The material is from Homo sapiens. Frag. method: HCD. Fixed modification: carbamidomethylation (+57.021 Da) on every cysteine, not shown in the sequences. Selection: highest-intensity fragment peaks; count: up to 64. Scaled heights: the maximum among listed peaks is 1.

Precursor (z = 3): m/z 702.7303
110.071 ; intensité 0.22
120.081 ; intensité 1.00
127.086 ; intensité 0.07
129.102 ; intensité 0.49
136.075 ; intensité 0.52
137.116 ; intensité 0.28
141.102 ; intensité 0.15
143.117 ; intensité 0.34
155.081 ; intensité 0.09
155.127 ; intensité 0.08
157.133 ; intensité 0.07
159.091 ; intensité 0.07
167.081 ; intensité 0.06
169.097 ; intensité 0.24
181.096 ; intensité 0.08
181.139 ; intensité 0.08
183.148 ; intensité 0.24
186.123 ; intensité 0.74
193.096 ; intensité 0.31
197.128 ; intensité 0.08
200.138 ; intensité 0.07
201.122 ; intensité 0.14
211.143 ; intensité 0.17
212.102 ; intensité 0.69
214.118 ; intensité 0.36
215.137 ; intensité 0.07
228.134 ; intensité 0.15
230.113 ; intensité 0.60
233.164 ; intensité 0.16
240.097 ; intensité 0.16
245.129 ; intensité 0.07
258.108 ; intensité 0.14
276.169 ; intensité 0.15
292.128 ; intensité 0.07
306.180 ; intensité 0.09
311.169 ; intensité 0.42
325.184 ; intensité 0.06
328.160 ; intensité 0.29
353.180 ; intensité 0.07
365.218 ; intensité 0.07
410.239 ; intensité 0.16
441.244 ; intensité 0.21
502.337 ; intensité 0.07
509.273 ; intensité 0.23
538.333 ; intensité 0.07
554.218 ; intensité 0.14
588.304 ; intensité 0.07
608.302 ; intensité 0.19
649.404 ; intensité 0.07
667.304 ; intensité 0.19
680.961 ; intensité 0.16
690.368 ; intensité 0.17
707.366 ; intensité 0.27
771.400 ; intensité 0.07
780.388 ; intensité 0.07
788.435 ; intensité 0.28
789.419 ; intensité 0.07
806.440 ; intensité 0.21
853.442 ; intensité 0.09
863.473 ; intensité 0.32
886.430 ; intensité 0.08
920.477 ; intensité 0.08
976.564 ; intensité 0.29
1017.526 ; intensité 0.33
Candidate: NVNIFKFIIPNVVKYSPN
Match probability: 99%
Modified residues: none | Calculated mass: 2105.1673 Da | Mass error: +0.8 ppm | Share of listed intensity explained: 63% | Protein match: L-lactate dehydrogenase A chain (LDHA, P00338) | Protein positions: 113-130 | Order not shown by the fragments: N1-V2, K6-F7, K14-S16, P17-N18
Fragment matches:
120.081	imm(F)
136.075	imm(Y)
183.148	int IP-CO
186.123	a2
200.138	int NI-CO
211.143	int IP
212.102	y2-H2O
214.118	b2
228.134	int NI
230.113	y2
276.169	int FK
311.169	int PNV
325.184	int IPN
328.160	b3
410.239	int PNVV
441.244	b4
502.337	int KFII
509.273	y9++
538.333	int PNVVK
588.304	b5
608.302	y5
707.366	y6
788.435	y7-H2O
789.419	y7-NH3
806.440	y7
863.473	b7
920.477	y8
976.564	b8
1017.526	y9